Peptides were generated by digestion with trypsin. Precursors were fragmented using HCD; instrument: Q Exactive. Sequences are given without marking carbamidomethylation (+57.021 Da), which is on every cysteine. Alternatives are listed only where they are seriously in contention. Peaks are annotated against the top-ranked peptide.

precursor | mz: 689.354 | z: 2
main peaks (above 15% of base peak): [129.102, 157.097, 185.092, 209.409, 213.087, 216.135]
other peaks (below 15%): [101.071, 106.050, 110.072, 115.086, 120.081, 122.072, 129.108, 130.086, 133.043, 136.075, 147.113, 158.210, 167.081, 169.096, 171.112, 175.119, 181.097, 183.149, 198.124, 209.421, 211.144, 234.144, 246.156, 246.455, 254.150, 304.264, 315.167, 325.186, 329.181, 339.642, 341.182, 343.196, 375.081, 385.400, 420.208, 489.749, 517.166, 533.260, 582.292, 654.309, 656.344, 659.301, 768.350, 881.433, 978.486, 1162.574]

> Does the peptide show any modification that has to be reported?
No modifications to list.

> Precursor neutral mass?
Neutral mass = 2 × (m/z − 1.00728) = 1376.693 Da.

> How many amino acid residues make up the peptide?
Residue count: 13.

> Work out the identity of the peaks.
y(1) 147.11; y(2) 234.14; y(4) 420.21; y(6) 654.31; y(7) 768.35; y(8) 881.43; y(9) 978.49; y(9)++ 489.75; y(10)++ 533.26; y(11) 1162.57; b(2) 216.14; y(1)-H2O 129.10; y(1)-NH3 130.09; b(2)-H2O 198.12; int. PLN 325.19; Y immonium 136.08

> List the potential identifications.
SKPSPLNAYGESK
Assignment confidence: 99%
Competing matches: none

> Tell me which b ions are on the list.
b2.

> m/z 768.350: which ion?
m/z 768.350 represents y(7), namely the last 7 residues (NAYGESK), charge 1+.